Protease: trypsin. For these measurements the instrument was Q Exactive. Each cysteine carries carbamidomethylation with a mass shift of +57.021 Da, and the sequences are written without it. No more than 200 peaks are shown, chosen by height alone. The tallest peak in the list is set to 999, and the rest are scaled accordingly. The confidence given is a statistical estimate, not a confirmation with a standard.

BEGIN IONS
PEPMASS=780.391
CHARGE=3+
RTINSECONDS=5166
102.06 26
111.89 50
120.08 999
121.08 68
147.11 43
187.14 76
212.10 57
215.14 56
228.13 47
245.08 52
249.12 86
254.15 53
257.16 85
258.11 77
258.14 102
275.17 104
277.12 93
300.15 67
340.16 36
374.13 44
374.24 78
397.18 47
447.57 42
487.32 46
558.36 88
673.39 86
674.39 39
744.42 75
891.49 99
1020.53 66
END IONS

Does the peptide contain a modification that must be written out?
None.

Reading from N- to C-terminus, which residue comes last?
K (lysine).

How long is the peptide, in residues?
Residue count: 21.

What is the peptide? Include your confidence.
EDFGPNQGITLFEFADALVQK 99%

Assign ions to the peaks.
147.11 [y1]; 275.17 [y2]; 374.24 [y3]; 487.32 [y4]; 558.36 [y5]; 673.39 [y6]; 744.42 [y7]; 891.49 [y8]; 1020.53 [y9]; 245.08 [b2]; 257.16 [y2-H2O]; 258.14 [y2-NH3]; 374.13 [b3-H2O]; 102.06 [a1]; 187.14 [internal IT-CO]; 212.10 [internal PN]; 215.14 [internal IT]; 228.13 [internal VQ]; 249.12 [internal FE-CO]; 258.11 [internal ADA]; 277.12 [internal FE]; 300.15 [internal DAL]; 340.16 [internal PNQ]; 397.18 [internal GPNQ]; 120.08 [imm(F)]; 121.08 [imm(F) M+1]; 674.39 [y6 M+1]

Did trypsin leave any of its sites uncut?
No.

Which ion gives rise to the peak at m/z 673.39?
m/z 673.39 is identified as y6, representing the last 6 residues (DALVQK), charge 1+.

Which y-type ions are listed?
y1, y2, y3, y4, y5, y6, y7, y8 and y9.